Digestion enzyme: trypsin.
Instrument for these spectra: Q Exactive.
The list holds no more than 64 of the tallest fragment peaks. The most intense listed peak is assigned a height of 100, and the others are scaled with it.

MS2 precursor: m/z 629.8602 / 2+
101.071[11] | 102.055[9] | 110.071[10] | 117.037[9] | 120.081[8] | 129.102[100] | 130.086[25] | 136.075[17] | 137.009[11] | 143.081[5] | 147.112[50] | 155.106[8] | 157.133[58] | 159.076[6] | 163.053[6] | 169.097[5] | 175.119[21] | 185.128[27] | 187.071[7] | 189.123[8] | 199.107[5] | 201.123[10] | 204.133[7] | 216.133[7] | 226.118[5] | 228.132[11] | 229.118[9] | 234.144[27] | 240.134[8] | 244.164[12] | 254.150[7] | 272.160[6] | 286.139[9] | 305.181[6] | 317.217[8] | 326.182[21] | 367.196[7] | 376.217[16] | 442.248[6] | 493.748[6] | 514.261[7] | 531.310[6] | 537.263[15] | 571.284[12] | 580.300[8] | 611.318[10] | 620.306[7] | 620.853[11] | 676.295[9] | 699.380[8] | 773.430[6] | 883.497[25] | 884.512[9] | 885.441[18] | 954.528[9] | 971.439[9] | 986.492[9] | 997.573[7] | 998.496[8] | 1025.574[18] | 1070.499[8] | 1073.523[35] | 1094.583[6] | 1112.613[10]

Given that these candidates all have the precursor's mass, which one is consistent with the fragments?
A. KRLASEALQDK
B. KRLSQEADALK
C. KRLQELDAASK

C, peptide KRLQELDAASK. b and y ions that find a matching peak: 3 for A, 2 for B and 10 for C.

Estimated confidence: high
Annotation:
mz,ion
101.071,Q immonium
102.055,E immonium
129.102,y1-H2O
130.086,y1-NH3
147.112,y1
216.133,y2-H2O
234.144,y2
305.181,y3
367.196,y7(2+)
376.217,y4
442.248,b7(2+)
620.853,parent-H2O(2+)
883.497,b7
954.528,b8
997.573,a9
1025.574,b9
1094.583,b10-H2O
1112.613,b10
Probable co-eluting peptide: ALSTGEKGFGYK, 2+, precursor 629.33. Ions: b2 185.128, b3 272.160, y4 514.261, y5 571.284, y6 699.380, y8 885.441, y9 986.492, y10 1073.523